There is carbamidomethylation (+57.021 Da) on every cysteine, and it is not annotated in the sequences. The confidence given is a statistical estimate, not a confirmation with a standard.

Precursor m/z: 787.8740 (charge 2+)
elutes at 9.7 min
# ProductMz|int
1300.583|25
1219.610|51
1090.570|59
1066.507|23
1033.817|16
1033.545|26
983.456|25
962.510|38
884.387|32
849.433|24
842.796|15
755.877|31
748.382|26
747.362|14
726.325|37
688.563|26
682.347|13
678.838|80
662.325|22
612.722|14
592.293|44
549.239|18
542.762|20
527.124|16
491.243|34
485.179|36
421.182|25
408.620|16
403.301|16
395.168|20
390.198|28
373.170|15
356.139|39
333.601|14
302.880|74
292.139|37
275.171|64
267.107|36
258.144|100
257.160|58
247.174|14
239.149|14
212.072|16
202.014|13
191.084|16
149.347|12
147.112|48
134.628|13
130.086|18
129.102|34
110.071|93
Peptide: M[Oxidation]AHEGALTGVTTDQK (confident, 99%)
Elemental formula: C64H107N19O25S
Monoisotopic mass: 1573.7406 Da
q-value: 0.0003
Species: Mus musculus
Explained peaks: H immonium = 110.071, y1-H2O = 129.102, y1-NH3 = 130.086, y1 = 147.112, a2 = 191.084, y2-H2O = 257.160, y2-NH3 = 258.144, HE internal = 267.107, y2 = 275.171, b3-CH4SO = 292.139, b3 = 356.139, y3-NH3 = 373.170, y3 = 390.198, AHEG internal = 395.168, b4-CH4SO = 421.182, b4 = 485.179, y4 = 491.243, b11²⁺ = 542.762, b6-CH4SO = 549.239, y5 = 592.293, b7-CH4SO = 662.325, y13²⁺ = 678.838, b7 = 726.325, y7 = 748.382, prec-CH4SO²⁺ = 755.877, y8 = 849.433, b9 = 884.387, y9 = 962.510, b10 = 983.456, y10 = 1033.545, b11-H2O = 1066.507, y11 = 1090.570, y12 = 1219.610, b13 = 1300.583

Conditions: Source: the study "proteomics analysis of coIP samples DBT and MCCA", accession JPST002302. The sample analysed here came from Mus musculus. Recorded for this sample: genotype: wild type; treatment: anti-MCCA antibody pull-down. Digestion enzyme: trypsin. Fragment spectra were generated by HCD and measured on Q Exactive.